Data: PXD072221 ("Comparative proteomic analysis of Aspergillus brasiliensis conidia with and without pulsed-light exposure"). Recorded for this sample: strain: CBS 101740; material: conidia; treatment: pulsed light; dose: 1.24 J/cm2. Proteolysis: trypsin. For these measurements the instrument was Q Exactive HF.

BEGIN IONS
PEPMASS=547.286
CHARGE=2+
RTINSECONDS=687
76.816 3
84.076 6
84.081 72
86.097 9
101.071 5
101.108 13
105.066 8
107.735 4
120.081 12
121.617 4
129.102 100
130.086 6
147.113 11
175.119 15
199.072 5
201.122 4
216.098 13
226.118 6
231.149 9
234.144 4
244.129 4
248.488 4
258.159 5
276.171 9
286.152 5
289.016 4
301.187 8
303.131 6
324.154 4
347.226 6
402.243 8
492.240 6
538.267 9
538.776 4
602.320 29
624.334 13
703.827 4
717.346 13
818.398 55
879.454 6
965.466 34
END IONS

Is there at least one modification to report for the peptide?
No, nothing to report.

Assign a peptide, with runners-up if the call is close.
- KFTDAEVQR (99%)

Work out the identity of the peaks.
- Imm-K-NH3, 84.08
- Imm-Q, 101.07
- a1, 101.11
- Imm-F, 120.08
- y1, 175.12
- b2-H2O, 258.16
- b2, 276.17
- y2-NH3, 286.15
- y3, 402.24
- b4, 492.24
- p-NH3++, 538.78
- y5, 602.32
- y6, 717.35
- y7, 818.40
- y8, 965.47

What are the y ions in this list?
y1, y3, y5, y6, y7 and y8.

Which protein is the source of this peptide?
Iron-sulfur cluster biogenesis chaperone, mitochondrial (ASPBRDRAFT_43214, A0A1L9UJH7), residues 118 to 126.

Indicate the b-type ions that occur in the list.
b2 and b4.

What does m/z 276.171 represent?
m/z 276.171 corresponds to b2, i.e. the first 2 residues (KF), charge 1+.